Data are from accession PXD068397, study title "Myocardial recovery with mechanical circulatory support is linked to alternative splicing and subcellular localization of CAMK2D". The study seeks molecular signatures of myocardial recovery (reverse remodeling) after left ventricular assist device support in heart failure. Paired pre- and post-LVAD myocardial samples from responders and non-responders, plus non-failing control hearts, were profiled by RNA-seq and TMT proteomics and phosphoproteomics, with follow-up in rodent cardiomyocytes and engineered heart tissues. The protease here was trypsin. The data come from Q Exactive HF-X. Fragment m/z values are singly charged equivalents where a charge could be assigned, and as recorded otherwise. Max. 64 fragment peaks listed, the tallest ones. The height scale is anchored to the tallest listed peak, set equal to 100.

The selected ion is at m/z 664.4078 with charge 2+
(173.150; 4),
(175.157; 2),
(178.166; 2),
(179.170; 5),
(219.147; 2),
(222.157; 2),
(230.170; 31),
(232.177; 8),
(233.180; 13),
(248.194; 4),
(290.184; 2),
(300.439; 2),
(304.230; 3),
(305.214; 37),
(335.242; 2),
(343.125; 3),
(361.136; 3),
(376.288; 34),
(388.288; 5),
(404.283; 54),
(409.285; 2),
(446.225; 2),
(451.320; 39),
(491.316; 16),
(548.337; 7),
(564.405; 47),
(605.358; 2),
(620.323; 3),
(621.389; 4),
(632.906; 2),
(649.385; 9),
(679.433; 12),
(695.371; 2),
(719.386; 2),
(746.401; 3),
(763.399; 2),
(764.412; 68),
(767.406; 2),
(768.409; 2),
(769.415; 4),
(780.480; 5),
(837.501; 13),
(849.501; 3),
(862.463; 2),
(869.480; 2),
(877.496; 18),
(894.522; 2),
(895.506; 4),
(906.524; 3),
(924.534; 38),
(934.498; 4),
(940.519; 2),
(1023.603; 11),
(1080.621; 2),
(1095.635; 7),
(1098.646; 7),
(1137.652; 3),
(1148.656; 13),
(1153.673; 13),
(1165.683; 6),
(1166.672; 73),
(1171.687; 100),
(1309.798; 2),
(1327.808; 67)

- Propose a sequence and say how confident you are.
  {"[TMTpro]-VSGTDLK[TMTpro]": "high"}

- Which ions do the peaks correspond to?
  305.21 tag ion
361.14 internal-SGTD
376.29 a(1)
404.28 b(1)
451.32 y(1)
491.32 b(2)
548.34 b(3)
564.41 y(2)
621.39 a(4)
649.39 b(4)
679.43 y(3)
746.40 b(5)-H2O
764.41 b(5)
780.48 y(4)
837.50 y(5)
849.50 a(6)
877.50 b(6)
906.52 y(6)-H2O
924.53 y(6)
1327.81 p

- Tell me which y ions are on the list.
  y1, y2, y3, y4, y5 and y6.

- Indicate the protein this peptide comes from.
  Titin (TTN, Q8WZ42), residues 3368 to 3374.

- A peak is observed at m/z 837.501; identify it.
  Ion: y(5). m/z: 837.501. Corresponds to the last 5 residues (GTDLK), charge 1+.